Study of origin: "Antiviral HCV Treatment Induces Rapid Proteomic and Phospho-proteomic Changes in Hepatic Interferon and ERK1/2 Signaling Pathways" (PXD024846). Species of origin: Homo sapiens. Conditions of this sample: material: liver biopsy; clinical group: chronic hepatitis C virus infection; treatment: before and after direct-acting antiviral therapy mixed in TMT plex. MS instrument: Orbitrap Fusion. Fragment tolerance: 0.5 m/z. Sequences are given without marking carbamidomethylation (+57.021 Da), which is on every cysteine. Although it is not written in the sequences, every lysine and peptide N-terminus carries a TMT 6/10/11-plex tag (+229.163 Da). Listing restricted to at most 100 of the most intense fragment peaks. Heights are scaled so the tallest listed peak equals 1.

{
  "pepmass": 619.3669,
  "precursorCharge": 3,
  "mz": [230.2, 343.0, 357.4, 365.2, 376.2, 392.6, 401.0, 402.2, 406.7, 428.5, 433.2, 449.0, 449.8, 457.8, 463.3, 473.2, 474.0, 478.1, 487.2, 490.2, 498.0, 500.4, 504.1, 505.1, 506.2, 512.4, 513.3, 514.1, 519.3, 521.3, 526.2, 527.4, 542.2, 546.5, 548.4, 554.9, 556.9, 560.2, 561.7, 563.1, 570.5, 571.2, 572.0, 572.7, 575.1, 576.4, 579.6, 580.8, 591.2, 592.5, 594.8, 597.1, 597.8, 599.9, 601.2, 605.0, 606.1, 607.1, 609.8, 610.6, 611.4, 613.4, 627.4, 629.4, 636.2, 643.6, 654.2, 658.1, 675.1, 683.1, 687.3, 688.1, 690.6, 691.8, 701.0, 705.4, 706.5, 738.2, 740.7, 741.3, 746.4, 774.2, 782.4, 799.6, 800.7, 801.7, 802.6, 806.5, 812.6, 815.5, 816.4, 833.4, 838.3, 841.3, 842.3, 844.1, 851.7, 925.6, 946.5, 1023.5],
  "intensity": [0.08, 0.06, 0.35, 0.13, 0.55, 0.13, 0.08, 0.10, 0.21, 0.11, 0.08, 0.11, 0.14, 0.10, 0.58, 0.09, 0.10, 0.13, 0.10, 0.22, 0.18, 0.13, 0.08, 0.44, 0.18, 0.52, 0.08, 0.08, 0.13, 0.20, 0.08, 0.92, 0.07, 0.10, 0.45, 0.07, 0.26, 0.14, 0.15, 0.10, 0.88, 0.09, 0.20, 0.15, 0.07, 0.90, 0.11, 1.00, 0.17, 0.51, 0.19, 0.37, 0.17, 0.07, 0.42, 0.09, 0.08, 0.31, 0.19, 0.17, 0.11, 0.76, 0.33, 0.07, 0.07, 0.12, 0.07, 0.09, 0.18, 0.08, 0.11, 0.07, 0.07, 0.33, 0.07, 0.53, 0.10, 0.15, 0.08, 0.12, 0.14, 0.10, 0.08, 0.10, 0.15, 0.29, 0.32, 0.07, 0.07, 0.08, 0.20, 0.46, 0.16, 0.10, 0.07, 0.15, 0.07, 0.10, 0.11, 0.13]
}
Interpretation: KGS[Phospho]VLQSIEK, probability 99%
Mods: phosphorylation on S3
Monoisotopic mass: 1855.0789 Da
Precursor mass error: +0.0 ppm
Explained intensity: 40%
From protein: Ligand-dependent nuclear receptor-interacting factor 1 (LRIF1, Q5T3J3)
Protein positions: 500-509
Taxon: Homo sapiens
Measured neutral mass: 1855.079 Da
Peak annotations: b3-H3PO4^2 (357.4) | y1 (376.2) | b4-H3PO4^2 or b3^2 (406.7) | b5-H3PO4^2 (463.3) | y6^2 (474.0) | y2 (505.1) | y2 13C (506.2) | b5^2 (512.4) | b6-H3PO4^2 (527.4) | b6^2 (576.4) | y8^2 (607.1) | parent-H2O^3 (613.4) | b8-H3PO4^2 or b2-NH3 (627.4) | y4-H2O (687.3) | b9-H3PO4^2 (691.8) | y4 (705.4) | y4 13C (706.5) | b4-H3PO4 (812.6) | y5 (833.4) | b5-H3PO4 (925.6) | y6 (946.5) | b5 (1023.5)